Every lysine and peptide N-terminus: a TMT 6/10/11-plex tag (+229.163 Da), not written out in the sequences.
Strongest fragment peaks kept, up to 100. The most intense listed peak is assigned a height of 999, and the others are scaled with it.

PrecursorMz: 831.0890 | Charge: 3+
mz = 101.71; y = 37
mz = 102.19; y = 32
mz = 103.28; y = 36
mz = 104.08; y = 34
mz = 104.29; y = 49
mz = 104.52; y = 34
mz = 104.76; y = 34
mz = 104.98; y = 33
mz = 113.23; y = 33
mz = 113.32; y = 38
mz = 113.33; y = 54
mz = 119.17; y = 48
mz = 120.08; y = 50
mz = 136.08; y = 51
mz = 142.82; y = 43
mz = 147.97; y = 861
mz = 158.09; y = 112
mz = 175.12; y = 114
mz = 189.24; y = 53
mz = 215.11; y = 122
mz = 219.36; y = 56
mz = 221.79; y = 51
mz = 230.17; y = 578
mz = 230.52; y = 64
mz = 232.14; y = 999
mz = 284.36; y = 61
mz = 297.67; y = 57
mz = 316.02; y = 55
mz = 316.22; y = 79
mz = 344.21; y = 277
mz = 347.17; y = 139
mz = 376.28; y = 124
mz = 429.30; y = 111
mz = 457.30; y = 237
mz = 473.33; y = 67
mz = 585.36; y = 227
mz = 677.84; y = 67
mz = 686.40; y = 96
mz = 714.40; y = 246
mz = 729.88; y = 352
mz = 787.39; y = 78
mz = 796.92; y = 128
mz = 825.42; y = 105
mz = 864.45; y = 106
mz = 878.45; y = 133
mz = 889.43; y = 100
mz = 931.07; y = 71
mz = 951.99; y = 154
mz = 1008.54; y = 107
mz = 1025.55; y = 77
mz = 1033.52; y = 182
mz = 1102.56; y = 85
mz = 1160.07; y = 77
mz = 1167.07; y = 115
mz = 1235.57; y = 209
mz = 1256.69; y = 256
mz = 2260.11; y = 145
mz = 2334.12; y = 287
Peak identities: immonium F 120.08, immonium Y 136.08, y1-NH3 158.09, y1 175.12, y2-NH3 215.11, cleaved tag 230.17, y2 232.14, a1 316.22, b1 344.21, y3 347.17, a2 429.30, b2 457.30, b3 585.36, y9-NH3++ 677.84, a4 686.40, b4 714.40, y10++ 729.88, y11++ 787.39, b10++ 796.92, precursor-NH3+++ 825.42, b11++ 878.45, y13++ 889.43, b12++ 951.99, b7 1033.52, b9 1235.57, y8 1256.69, b15 2260.11
Possible peptides:
1. NLQEFGDSDKYFIEDGR 0.99
Modified residues: only the fixed ones | Elemental formula: C105[13C]8H169N25[15N]2O36 | Monoisotopic mass: 2490.2433 Da | Precursor error: +0.8 ppm | Intensity explained: 65% | Bond coverage: 13 of 16 | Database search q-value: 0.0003 | Precursor neutral mass: 2490.245 Da | Residues the ladder does not order: F5-G6, S8-D9, I13-E14

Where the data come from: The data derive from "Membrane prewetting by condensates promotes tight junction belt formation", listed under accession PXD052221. Material from Canis lupus familiaris was analysed. Digestion enzyme: trypsin. MS instrument: Orbitrap Fusion Lumos.